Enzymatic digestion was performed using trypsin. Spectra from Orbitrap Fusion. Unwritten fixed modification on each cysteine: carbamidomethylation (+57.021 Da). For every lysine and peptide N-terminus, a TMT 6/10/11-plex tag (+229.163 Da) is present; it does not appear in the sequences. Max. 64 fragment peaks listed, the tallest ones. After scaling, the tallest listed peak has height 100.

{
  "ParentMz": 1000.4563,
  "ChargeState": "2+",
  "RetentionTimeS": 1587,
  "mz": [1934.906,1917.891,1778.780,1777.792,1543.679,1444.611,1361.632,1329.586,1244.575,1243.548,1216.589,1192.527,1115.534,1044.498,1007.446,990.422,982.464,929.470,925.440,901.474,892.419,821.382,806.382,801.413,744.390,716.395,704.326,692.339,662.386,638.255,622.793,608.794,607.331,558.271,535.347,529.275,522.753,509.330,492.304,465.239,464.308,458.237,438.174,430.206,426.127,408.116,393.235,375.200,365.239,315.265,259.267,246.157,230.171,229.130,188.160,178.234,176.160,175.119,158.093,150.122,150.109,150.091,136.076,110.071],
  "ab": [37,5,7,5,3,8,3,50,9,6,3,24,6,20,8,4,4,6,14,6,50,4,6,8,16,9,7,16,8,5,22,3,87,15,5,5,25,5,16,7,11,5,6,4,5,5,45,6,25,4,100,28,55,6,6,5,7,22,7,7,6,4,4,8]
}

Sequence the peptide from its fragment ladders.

Precursor record: m/z 1000.4563 | charge 2+ | neutral mass 1998.898 Da.

y ions in order from the C-terminus, measured from water plus a proton (19.018):
y1 175.119: +156.101 = R
y2 246.157: +71.038 = A
y3 375.200: +129.043 = E
The last y ion falls 1624.71 short of MH+, which corresponds to a stretch that the mass alone does not identify

Reading the b ions from the N-terminus, with a proton (1.007) as the start:
b1 393.235: +392.228 = Y with the terminal +229.16
b2 492.304: +99.069 = V
b3 607.331: +115.027 = D
b4 744.390: +137.059 = H
b5 801.413: +57.023 = G
b6 929.470: +128.057 = Q
b7 1044.498: +115.028 = D
b8 1115.534: +71.036 = A
b9 1244.575: +129.041 = E

b 1244.575 plus y 375.200 differs from the neutral mass plus two protons by 381.14 = a stretch that the mass alone does not identify

Together the steps give YVDHGQDAE<gap 381.14>EAR, with each open stretch written as its mass.

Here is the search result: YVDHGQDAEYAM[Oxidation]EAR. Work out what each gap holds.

- YAM[Oxidation]: calculated 381.136, observed 381.14
Whole peptide: calculated 1998.894 Da, measured 1998.898.

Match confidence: 99%
Labelled peaks: 110.07 immonium H | 136.08 immonium Y | 158.09 y1-NH3 | 175.12 y1 | 229.13 y2-NH3 | 230.17 tag ion | 246.16 y2 | 365.24 a1 | 375.20 y3 | 393.24 b1 | 438.17 int. DHGQ | 458.24 y4-CH4SO | 464.31 a2 | 492.30 b2 | 522.75 b7++ | 529.28 y5-CH4SO | 558.27 b8++ | 607.33 b3 | 622.79 b9++ | 692.34 y6-CH4SO | 704.33 b10++ | 716.40 a4 | 744.39 b4 | 801.41 b5 | 821.38 y7-CH4SO | 892.42 y8-CH4SO | 901.47 a6 | 929.47 b6 | 1007.45 y9-CH4SO | 1044.50 b7 | 1115.53 b8 | 1192.53 y11-CH4SO | 1216.59 a9 | 1244.58 b9 | 1329.59 y12-CH4SO | 1444.61 y13-CH4SO | 1543.68 y14-CH4SO